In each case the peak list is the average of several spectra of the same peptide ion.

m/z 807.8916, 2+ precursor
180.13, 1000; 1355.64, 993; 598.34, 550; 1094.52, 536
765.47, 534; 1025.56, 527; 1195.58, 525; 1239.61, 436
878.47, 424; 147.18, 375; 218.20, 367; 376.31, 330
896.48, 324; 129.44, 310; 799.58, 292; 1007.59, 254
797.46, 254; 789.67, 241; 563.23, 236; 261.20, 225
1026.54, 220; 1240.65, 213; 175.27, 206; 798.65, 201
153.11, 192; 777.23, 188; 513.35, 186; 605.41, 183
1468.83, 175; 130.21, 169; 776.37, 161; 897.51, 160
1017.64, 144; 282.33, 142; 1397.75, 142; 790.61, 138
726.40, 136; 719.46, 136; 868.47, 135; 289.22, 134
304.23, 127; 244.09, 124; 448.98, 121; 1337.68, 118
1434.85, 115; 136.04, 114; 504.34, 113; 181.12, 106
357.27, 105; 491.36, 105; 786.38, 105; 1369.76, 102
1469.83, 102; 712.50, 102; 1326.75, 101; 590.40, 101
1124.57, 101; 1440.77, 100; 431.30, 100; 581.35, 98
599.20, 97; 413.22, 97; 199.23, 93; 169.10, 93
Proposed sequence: RYYDQAVEVDSAAK (very strong, 99%)
Monoisotopic mass: 1613.7686 Da | Share of listed intensity explained: 46% | Order not fixed by the main ion series: R1-D4
Ions assigned:
  147.18 y1
  218.20 y2
  289.22 y3
  376.31 y4
  491.36 y5
  590.40 y6
  719.46 y7
  1017.64 y10
  598.34 b4
  726.40 b5
  797.46 b6
  896.48 b7
  448.98 b7++
  1025.56 b8
  513.35 b8++
  1124.57 b9
  1239.61 b10
  1326.75 b11
  1397.75 b12
  1468.83 b13
  581.35 b4-NH3
  878.47 b7-H2O
  1007.59 b8-H2O
  868.47 a7
  1440.77 y13-H2O or a13
  136.04 immonium Y
  599.20 b4 isotope
  897.51 b7 isotope
  1026.54 b8 isotope
  1240.65 b10 isotope
  1469.83 b13 isotope

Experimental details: Sample species: Zea mays. Dissociation method: HCD. Expect fragment mass errors of up to 0.5 m/z.